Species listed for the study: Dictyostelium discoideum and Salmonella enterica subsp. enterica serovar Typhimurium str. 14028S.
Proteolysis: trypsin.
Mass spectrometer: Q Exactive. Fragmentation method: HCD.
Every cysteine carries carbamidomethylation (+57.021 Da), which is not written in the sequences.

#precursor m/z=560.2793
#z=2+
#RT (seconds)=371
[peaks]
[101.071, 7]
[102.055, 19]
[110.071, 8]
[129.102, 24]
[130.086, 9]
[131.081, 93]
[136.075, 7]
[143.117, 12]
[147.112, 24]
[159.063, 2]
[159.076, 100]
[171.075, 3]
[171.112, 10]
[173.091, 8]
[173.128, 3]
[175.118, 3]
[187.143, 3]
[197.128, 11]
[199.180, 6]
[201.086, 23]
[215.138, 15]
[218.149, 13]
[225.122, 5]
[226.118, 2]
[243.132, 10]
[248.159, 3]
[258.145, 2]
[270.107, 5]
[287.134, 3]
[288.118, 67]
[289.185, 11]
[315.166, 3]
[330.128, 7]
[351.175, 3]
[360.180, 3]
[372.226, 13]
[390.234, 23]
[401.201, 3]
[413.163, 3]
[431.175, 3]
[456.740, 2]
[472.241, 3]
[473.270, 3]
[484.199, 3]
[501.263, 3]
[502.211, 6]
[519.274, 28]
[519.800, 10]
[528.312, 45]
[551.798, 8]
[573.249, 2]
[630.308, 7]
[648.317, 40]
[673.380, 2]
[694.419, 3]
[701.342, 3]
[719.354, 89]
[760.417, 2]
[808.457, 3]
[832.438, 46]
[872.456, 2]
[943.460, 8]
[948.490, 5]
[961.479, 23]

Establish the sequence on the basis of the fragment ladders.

Precursor record: m/z 560.2793 | charge 2+ | neutral mass 1118.544 Da.

y ions in order from the C-terminus, measured from water plus a proton (19.018):
y1 147.112: +128.094 = K
y2 218.149: +71.037 = A
y3 289.185: +71.036 = A
y4 390.234: +101.049 = T
y5 519.274: +129.040 = E
y6 648.317: +129.043 = E
y7 719.354: +71.037 = A
y8 832.438: +113.084 = L/I
y9 961.479: +129.041 = maybe E
Subtract the last y ion from the whole peptide (MH+): 158.07 = a gap that could be A + S, or G + T

The b ladder begins at 1.007 (a proton) and is read from the N-terminus:
b2 159.076: +158.069 = a gap that could be A + S, or G + T
b3 288.118: +129.042 = maybe E
b4 401.201: +113.083 = L/I
b5 472.241: +71.040 = A

From these steps alone: {158.069}{129.042}LAEETAAK. L is written for L/I.

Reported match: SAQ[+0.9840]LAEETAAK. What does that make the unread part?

158.069: SA, 158.069 by calculation
129.042: Q[+0.9840], 129.043 by calculation
Total: 1118.546 Da calculated, 1118.544 Da from the precursor.

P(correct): 0.99
Fragment assignments: 102.055: E immonium, 129.102: y1-H2O, 130.086: y1-NH3, 131.081: a2, 147.112: y1, 159.076: b2, 173.091: internal TA, 201.086: internal AQ[+0.9840], 215.138: internal Q[+0.9840]L-CO, 218.149: y2, 243.132: internal Q[+0.9840]L, 270.107: b3-H2O, 288.118: b3, 289.185: y3, 330.128: internal AEE, 351.175: y7-H2O(2+), 360.180: y7(2+), 372.226: y4-H2O, 390.234: y4, 401.201: b4, 431.175: internal AEET, 472.241: b5, 501.263: y5-H2O, 519.274: y5, 630.308: y6-H2O, 648.317: y6, 701.342: y7-H2O, 719.354: y7, 832.438: y8, 961.479: y9